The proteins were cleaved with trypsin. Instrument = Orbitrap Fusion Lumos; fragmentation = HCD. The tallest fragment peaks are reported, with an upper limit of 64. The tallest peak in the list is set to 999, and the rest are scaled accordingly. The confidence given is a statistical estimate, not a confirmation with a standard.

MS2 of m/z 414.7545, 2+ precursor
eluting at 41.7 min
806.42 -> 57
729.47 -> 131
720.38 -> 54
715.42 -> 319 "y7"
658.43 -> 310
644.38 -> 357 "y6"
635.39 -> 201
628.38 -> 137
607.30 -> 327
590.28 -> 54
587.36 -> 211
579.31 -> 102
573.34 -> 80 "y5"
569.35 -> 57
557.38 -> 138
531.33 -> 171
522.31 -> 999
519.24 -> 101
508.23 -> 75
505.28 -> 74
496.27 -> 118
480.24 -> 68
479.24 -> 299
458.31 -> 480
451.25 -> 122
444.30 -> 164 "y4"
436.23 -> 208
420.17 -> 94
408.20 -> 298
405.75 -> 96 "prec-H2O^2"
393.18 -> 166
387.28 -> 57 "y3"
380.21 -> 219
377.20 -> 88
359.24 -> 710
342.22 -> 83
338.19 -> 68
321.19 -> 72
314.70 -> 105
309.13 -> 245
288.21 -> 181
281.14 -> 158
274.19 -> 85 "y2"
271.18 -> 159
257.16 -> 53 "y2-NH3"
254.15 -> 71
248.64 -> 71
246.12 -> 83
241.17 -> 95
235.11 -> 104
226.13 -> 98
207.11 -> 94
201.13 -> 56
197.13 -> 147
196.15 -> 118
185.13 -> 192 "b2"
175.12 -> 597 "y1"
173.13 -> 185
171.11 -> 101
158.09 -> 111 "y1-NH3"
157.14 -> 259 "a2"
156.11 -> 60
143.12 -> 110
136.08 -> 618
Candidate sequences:
* IAAEGLVR	confident
Calculated mass: 827.4865 Da
Mass error: +9.6 ppm
Matched intensity: 21%
Bond coverage: 7 of 7
Order not fixed by the main ion series: none